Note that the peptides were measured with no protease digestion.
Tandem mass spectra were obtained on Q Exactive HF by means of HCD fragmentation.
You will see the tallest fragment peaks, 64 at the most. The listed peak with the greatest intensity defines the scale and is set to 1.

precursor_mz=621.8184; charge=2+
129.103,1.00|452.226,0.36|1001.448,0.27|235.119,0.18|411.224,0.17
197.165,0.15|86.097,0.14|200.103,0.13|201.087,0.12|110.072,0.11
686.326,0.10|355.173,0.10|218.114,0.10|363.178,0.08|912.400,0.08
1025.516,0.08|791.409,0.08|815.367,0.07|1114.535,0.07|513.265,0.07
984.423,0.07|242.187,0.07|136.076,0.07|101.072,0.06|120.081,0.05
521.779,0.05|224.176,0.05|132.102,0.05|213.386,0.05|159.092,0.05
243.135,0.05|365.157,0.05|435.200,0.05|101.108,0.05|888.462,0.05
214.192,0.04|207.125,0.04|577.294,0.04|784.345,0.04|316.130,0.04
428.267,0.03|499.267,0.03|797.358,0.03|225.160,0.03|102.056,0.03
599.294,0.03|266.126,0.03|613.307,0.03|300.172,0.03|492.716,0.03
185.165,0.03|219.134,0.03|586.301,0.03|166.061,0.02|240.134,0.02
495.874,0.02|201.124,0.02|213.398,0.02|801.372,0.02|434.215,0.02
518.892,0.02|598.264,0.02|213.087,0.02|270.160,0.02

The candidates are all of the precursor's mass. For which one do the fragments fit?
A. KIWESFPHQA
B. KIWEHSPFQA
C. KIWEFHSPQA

(A)
Matched b and y ions stand at 15 for A, 10 for B and 10 for C.

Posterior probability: 0.99
Matched peaks:
- imm. L/I, 86.097
- imm. Q, 101.072
- a1, 101.108
- imm. E, 102.056
- imm. H, 110.072
- imm. F, 120.081
- imm. W, 159.092
- y2-H2O, 200.103
- y2-NH3, 201.087
- internal-PH-CO, 207.125
- a2, 214.192
- y2, 218.114
- b2-H2O, 224.176
- b2-NH3, 225.160
- internal-PH, 235.119
- b2, 242.187
- internal-HQ, 266.126
- internal-IW, 300.172
- internal-WE, 316.130
- y3, 355.173
- internal-PHQ, 363.178
- b3, 428.267
- y4-H2O, 434.215
- y4-NH3, 435.200
- y4, 452.226
- y8-NH3^2, 492.716
- b8^2, 513.265
- b9^2, 577.294
- y5, 599.294
- precursor-NH3^2, 613.307
- y6, 686.326
- b6, 791.409
- y7-H2O, 797.358
- y7, 815.367
- b7, 888.462
- y8-NH3, 984.423
- y8, 1001.448
- b8, 1025.516
- y9, 1114.535